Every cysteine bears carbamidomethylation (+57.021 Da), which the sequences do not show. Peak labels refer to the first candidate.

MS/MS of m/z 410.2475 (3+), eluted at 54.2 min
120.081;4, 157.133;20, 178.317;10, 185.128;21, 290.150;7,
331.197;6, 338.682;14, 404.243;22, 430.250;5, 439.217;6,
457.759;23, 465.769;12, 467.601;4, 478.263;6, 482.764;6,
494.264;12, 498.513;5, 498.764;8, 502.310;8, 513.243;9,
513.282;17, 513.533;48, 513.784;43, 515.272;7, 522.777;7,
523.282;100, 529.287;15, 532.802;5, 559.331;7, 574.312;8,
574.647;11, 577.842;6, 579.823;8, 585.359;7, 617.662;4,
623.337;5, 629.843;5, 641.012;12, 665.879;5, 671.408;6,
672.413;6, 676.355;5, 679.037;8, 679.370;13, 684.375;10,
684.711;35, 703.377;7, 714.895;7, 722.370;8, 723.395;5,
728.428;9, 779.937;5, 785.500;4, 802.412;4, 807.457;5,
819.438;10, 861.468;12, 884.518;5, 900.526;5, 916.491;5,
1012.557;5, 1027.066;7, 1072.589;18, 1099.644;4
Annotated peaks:
- 404.243: prec-H2O+++
- 502.310: z5
- 523.282: b5-H2O
- 532.802: b11-H2O++
- 559.331: z6
- 671.408: c6
- 672.413: z7
- 728.428: c7
- 785.500: z8
- 884.518: c9
- 900.526: z9
- 1099.644: c11
Assignment: QAIDLLGGVSKK
Confidence in the match: low
Could also be: QALDLLGGVSKK - low
Leucine and isoleucine cannot be told apart here.
Measured neutral mass: 1227.721 Da

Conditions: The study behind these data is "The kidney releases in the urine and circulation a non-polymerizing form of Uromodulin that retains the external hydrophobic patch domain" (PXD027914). Conditions of this sample: organism: Homo sapiens; method: Orbitrap Fusion Lumos, trypsin digest, EThcD. Digest: trypsin. Dissociation method: EThcD.